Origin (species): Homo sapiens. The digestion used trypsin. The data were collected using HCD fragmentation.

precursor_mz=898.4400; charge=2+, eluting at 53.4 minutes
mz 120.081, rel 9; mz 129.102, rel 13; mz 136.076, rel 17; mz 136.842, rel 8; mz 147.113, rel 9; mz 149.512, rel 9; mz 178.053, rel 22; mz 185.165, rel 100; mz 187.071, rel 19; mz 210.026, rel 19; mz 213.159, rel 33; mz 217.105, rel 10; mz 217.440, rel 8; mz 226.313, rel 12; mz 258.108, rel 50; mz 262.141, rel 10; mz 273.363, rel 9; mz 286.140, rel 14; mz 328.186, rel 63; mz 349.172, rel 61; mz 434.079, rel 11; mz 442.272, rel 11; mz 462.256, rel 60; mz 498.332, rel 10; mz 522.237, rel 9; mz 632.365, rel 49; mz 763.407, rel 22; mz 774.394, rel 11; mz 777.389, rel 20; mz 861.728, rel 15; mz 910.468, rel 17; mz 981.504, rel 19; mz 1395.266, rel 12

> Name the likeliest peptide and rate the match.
{"LVDAADTEAFMGIISDK": 0.99}

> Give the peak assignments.
m/z 120.081: imm(F)
m/z 129.102: y1-H2O
m/z 147.113: y1
m/z 185.165: a2
m/z 187.071: internal-DA
m/z 213.159: b2
m/z 258.108: internal-DAA
m/z 262.141: y2
m/z 286.140: internal-VDA
m/z 328.186: b3
m/z 349.172: y3
m/z 462.256: y4
m/z 632.365: y6
m/z 763.407: y7
m/z 910.468: y8
m/z 981.504: y9

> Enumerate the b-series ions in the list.
b2 and b3.

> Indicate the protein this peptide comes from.
Dynein axonemal heavy chain 2 (DNAH2, Q9P225), residues 2656 to 2672.

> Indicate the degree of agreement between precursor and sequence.
Theoretical m/z 898.4428; mass error -3.1 ppm.